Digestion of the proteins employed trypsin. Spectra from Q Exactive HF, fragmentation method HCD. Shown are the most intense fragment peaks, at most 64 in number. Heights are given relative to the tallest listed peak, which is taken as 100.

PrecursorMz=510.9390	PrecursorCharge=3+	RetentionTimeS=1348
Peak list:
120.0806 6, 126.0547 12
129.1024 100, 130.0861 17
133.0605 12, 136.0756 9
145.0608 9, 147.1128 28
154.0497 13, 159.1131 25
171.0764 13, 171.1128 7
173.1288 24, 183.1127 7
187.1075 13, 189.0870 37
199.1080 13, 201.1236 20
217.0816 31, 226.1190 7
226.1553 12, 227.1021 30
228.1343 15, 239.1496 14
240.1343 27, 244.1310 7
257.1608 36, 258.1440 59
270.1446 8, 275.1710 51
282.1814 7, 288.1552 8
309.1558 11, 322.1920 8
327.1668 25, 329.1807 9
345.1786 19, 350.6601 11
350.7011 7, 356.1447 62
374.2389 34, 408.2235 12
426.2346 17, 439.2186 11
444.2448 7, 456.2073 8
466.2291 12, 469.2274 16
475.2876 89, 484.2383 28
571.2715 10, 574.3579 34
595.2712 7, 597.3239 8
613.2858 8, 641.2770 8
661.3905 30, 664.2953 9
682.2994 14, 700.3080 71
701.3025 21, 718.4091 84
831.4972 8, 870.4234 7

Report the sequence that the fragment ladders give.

The neutral mass is 1529.795 Da for the 3+ precursor at m/z 510.9390.

y series, reading in from the C-terminus, initial value water plus a proton (19.018):
y1 147.1128: +128.0950 = K
y2 275.1710: +128.0582 = Q
y3 374.2389: +99.0679 = V
y4 475.2876: +101.0487 = T
y5 574.3579: +99.0703 = V
y6 661.3905: +87.0326 = S
y7 718.4091: +57.0186 = G
y8 831.4972: +113.0881 = L/I
Going from the last y ion to the whole peptide (MH+): 699.31 = a gap of unknown composition

b ions, from the N-terminus, starting at a proton (1.007):
b2 217.0816: +216.0743 = possibly C + L/I, or D + T, or E + S (order not shown)
b3 345.1786: +128.0970 = K
b5 571.2715: +226.0929 = possibly E + P (order not shown)
b6 700.3080: +129.0365 = E
b8 870.4234: +170.1154 = possibly A + V, or G + L/I (order not shown)

So far the sequence reads (216.0743 Da)K(226.0929 Da)ELGSVTVQK, with masses in place of the unread parts. Any L could be I.

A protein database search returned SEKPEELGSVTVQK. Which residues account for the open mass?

SE weighs 216.075, for the gap of 216.0743.
PE weighs 226.095, for the gap of 226.0929.
Total: 1529.794 Da calculated, 1529.795 Da from the precursor.

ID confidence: very high, 99%
Fragment assignments:
  129.1024 y1-H2O
  130.0861 y1-NH3
  145.0608 internal GS
  147.1128 y1
  159.1131 internal SV-CO
  171.1128 internal LG
  173.1288 internal VT-CO
  183.1127 internal VT-H2O
  187.1075 internal SV
  189.0870 a2
  199.1080 internal PE-CO
  201.1236 internal VT
  217.0816 b2
  226.1190 internal GSV-H2O
  226.1553 internal KP
  227.1021 internal PE
  228.1343 internal VQ
  244.1310 internal GSV
  257.1608 y2-H2O
  258.1440 y2-NH3
  270.1446 internal SVT-H2O
  275.1710 y2
  288.1552 internal SVT
  322.1920 y6-H2O^2
  327.1668 b3-H2O
  329.1807 internal TVQ
  345.1786 b3
  350.6601 b6^2
  350.7011 y7-H2O^2
  356.1447 internal PEE
  374.2389 y3
  469.2274 internal PEEL
  475.2876 y4
  484.2383 internal EKPE
  571.2715 b5
  574.3579 y5
  613.2858 internal PEELGS
  661.3905 y6
  682.2994 b6-H2O
  700.3080 b6
  718.4091 y7
  831.4972 y8
  870.4234 b8